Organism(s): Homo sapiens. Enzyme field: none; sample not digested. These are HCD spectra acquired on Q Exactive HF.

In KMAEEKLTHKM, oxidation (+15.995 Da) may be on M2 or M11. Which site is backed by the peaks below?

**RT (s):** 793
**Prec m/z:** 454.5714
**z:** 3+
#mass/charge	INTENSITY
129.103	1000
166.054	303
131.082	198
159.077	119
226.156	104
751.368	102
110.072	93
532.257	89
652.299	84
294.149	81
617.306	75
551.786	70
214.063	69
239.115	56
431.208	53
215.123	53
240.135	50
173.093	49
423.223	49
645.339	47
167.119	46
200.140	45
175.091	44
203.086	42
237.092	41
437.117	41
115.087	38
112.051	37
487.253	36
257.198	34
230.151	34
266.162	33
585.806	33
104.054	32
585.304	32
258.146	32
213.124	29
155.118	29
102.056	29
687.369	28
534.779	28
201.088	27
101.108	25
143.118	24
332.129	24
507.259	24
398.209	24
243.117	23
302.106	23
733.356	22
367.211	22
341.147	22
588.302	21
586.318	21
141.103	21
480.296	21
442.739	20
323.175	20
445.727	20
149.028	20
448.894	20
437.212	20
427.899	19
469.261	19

For y1 at 166.054, y2 at 294.149 and y4 at 532.257, M11 gives a match and placement on M2 gives none. The residue carrying it is M11: KMAEEKLTHKM(ox).

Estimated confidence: 0.99
Peak labels: 101.108 a1 | 102.056 Imm-E | 104.054 Imm-M | 110.072 Imm-H | 166.054 y1 | 230.151 y2-CH4SO | 243.117 b2-NH3 | 294.149 y2 | 323.175 y5++ | 332.129 internal-MAE | 367.211 y3-CH4SO | 431.208 y3 | 442.739 y7-H2O++ | 448.894 precursor-NH3+++ | 480.296 internal-KLTH | 507.259 y8-H2O++ | 532.257 y4 | 534.779 b9++ | 551.786 y9++ | 585.304 y10-CH4SO++ | 585.806 y10-CH4SO++ 13C | 617.306 y10++ | 645.339 y5